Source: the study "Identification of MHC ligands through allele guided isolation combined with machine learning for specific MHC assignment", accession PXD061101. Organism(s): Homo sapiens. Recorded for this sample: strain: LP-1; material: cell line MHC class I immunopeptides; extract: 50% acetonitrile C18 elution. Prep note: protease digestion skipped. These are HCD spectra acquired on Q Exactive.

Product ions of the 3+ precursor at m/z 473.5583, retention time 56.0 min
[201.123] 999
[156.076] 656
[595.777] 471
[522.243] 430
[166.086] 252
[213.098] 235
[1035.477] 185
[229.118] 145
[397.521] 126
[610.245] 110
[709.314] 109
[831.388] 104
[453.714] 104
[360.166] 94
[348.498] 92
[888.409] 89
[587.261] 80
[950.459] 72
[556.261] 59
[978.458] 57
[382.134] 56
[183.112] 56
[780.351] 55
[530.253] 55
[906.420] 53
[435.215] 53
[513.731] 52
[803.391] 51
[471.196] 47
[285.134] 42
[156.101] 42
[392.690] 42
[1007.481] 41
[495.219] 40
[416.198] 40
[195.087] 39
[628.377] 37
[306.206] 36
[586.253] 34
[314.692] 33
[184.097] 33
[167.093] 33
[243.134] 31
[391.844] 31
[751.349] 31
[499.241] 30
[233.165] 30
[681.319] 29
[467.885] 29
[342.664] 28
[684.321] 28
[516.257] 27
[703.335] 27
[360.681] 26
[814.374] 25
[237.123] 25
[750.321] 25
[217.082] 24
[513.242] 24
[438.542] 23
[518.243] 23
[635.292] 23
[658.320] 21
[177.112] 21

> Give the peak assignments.
156.08 → y1
213.10 → y2
360.17 → y3
635.29 → y5
750.32 → y6
906.42 → y7
453.71 → y7 2+
522.24 → y8 2+
348.50 → y8 3+
595.78 → y9 2+
397.52 → y9 3+
435.22 → y10 3+
229.12 → b2
513.24 → b4
392.69 → b6 2+
530.25 → b8 2+
195.09 → y2-H2O
471.20 → y4-NH3
888.41 → y7-H2O
513.73 → y8-NH3 2+
587.26 → y9-NH3 2+
201.12 → a2
467.89 → parent-NH3 3+
285.13 → internal FH
556.26 → internal FHRD

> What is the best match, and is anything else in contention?
DLFHRDFQFGH [high, 99%]